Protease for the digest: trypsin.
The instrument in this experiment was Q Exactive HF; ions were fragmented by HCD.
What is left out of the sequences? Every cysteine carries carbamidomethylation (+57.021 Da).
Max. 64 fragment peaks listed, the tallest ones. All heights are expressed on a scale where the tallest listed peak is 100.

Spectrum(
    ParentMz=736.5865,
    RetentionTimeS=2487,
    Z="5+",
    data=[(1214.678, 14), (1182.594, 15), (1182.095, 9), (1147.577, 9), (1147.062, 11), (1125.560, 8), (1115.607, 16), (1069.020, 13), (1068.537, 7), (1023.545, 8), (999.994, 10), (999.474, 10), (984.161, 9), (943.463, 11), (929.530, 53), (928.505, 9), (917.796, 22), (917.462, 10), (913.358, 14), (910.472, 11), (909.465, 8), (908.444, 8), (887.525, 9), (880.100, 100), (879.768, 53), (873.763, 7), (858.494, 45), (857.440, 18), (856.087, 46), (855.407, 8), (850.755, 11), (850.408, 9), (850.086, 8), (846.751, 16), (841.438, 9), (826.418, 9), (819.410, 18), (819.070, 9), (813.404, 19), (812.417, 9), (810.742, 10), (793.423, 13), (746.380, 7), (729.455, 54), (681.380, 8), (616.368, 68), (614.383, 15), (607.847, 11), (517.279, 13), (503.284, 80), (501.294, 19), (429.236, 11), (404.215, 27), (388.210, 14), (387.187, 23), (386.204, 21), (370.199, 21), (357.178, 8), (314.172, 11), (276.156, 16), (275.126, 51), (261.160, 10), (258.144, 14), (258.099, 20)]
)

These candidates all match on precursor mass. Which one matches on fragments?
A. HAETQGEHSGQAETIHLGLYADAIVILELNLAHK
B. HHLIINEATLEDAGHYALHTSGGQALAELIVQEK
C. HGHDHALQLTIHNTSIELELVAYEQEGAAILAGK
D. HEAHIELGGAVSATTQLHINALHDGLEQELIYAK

Option: B; peptide: HHLIINEATLEDAGHYALHTSGGQALAELIVQEK. The number of matched b and y ions is 0 for A, 23 for B, 2 for C and 1 for D.

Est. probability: 99%
Fragment ions: 258.144 [y2-H2O] | 275.126 [b2] | 276.156 [y2] | 314.172 [int LAE] | 357.178 [int INE] | 370.199 [b3-H2O] | 386.204 [y3-H2O] | 387.187 [y3-NH3] | 388.210 [b3] | 404.215 [y3] | 429.236 [b7^2] | 501.294 [b4] | 503.284 [y4] | 614.383 [b5] | 616.368 [y5] | 729.455 [y6] | 746.380 [b20^3] | 813.404 [b23^3] | 826.418 [b15^2] | 856.087 [b24^3] | 858.494 [y7] | 879.768 [b25^3] | 880.100 [b25^3+i] | 917.462 [b26^3] | 917.796 [y26^3] | 928.505 [b8] | 929.530 [y8] | 943.463 [b17^2] | 984.161 [b28^3] | 1068.537 [b19^2] | 1182.095 [b22-H2O^2] | 1182.594 [b22-H2O^2+i]